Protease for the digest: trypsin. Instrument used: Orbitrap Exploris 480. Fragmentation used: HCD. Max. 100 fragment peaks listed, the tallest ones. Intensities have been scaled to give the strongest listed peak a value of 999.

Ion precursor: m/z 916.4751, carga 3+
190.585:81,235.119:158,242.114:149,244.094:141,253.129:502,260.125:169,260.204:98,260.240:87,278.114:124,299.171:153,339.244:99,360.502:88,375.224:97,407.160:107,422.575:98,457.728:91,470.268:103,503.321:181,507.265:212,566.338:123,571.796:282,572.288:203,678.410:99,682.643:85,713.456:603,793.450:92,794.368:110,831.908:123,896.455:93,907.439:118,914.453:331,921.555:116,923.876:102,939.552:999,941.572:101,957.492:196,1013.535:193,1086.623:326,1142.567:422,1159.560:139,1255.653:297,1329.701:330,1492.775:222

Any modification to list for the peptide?
No modifications to list.

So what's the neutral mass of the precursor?
Subtract 1.00728 from the m/z and multiply the result by 3: 2746.403 Da.

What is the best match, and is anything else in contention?
NALKQETEVELYNEFPEPIKLDK
Match confidence: 99%

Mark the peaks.
* 375.224 = y3
* 503.321 = y4
* 713.456 = y6
* 939.552 = y8
* 1086.623 = y9
* 1329.701 = y11
* 1492.775 = y12
* 299.171 = b3
* 914.453 = b8
* 457.728 = b8^2
* 1013.535 = b9
* 507.265 = b9^2
* 1142.567 = b10
* 571.796 = b10^2
* 1255.653 = b11
* 921.555 = y8-H2O
* 896.455 = b8-H2O
* 244.094 = internal NE
* 278.114 = internal YN
* 407.160 = internal YNE

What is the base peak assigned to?
The peak at m/z 939.552 is assigned to y8, which represents the last 8 residues (PEPIKLDK), charge 1+.

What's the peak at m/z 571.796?
Assignment for m/z 571.796: b10^2, i.e. the first 10 residues (NALKQETEVE), charge 2+.